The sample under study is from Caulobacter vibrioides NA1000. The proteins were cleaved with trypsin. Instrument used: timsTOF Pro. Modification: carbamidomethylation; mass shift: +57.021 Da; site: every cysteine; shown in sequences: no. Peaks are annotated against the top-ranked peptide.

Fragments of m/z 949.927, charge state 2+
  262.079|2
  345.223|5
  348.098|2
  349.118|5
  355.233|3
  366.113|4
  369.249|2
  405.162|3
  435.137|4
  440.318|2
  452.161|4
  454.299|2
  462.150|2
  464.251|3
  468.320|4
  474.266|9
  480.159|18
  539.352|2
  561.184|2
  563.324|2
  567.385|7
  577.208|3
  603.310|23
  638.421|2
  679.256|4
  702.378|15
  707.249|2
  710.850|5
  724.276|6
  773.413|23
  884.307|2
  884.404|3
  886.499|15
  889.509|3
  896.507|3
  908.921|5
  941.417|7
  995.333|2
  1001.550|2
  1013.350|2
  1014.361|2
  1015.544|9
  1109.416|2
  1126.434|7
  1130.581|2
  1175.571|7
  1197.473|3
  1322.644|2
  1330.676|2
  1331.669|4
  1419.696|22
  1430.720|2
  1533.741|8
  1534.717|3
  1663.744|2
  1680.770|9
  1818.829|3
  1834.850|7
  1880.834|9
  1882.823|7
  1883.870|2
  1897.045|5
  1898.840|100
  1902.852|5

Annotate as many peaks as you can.
345.223 = y3 +AVR, 474.266 = y4 +E, 603.310 = y5 +E, 702.378 = y6 +V, 773.413 = y7 +A, 886.499 = y8 +I, 1015.544 = y9 +E, 1175.571 = y10 +C, 1322.644 = y11 +F, 1419.696 = y12 +P, 1533.741 = y13 +N, 1680.770 = y14 +M[Oxidation], 884.404 = y15(2+) +S, 366.113 = b3 +MSM[Oxidation], 480.159 = b4 +N, 577.208 = b5 +P, 724.276 = b6 +F, 884.307 = b7 +C, 1013.350 = b8 +E, 1126.434 = b9 +I, 1197.473 = b10 +A, 1663.744 = y14-17, 462.150 = b4-18, 707.249 = b6-17, 995.333 = b8-18, 1109.416 = b9-17, 452.161 = a4, 941.417 = precursor-17(2+), 1898.840 = precursor, 349.118 = int SM[Oxidation]N, 405.162 = int PFC

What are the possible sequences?
MSM[Oxidation]NPFCEIAVEEAVR (confident, 98%)
Looks chimeric with: LLAAVVAEENPNLVLM[Oxidation]GK, charge 2, m/z 949.03; its peaks: 369.249 = b4, 464.251 = y4, 468.320 = b5, 563.324 = y5, 567.385 = b6, 638.421 = b7, 896.507 = b9, 1001.550 = y9, 1130.581 = y10